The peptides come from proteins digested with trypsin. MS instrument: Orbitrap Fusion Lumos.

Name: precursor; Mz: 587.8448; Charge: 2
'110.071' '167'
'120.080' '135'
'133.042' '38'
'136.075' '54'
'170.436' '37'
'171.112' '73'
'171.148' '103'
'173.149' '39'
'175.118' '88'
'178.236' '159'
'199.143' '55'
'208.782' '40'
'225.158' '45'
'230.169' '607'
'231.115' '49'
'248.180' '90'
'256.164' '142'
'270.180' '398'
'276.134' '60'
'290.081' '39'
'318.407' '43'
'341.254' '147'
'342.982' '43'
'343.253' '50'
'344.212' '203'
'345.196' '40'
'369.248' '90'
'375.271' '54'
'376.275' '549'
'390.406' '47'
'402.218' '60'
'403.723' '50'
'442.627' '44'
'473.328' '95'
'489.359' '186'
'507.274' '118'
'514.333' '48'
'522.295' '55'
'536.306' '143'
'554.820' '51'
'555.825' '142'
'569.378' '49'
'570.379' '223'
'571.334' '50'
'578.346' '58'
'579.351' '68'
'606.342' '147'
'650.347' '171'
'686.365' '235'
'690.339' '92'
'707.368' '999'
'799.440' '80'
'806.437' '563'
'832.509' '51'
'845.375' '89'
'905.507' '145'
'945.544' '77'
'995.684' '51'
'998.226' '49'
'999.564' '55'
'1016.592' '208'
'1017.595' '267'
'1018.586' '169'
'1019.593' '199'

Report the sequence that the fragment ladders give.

The precursor at m/z 587.8448, charge 2+, has a neutral mass of 1173.675 Da.

The y-ion series, read from the C-terminus, with a start of 19.018 (water plus a proton):
y1 376.275: +357.257 = K(+229.16)
y2 536.306: +160.031 = C(+57.02)
y3 650.347: +114.041 = N
y4 707.368: +57.021 = G
y5 806.437: +99.069 = V
y6 905.507: +99.070 = V
Delta (MH+ - last y): 269.18 = possibly L/I + R

For the b series, read from the N-terminus and start from a proton (1.007):
b2 171.112: +170.105 = possibly A + V, or G + L/I
b3 270.180: +99.068 = V
b4 369.248: +99.068 = V

Combined: [170.105 Da]VVVGNC[Carbamidomethyl]K[TMT6plex]. These steps give only the mass of each gap.

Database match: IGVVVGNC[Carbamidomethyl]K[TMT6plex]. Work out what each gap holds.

IG weighs 170.106, for the gap of 170.105.
Calculated mass 1173.674 Da; observed 1173.675 Da.

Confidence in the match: very strong, 99%
Assigned peaks: 133.042 [C(cam) immonium]; 171.112 [b2]; 230.169 [tag ion]; 256.164 [internal GVV]; 270.180 [b3]; 341.254 [a4]; 369.248 [b4]; 376.275 [y1]; 403.723 [y5(2+)]; 536.306 [y2]; 650.347 [y3]; 690.339 [y4-NH3]; 707.368 [y4]; 806.437 [y5]; 905.507 [y6]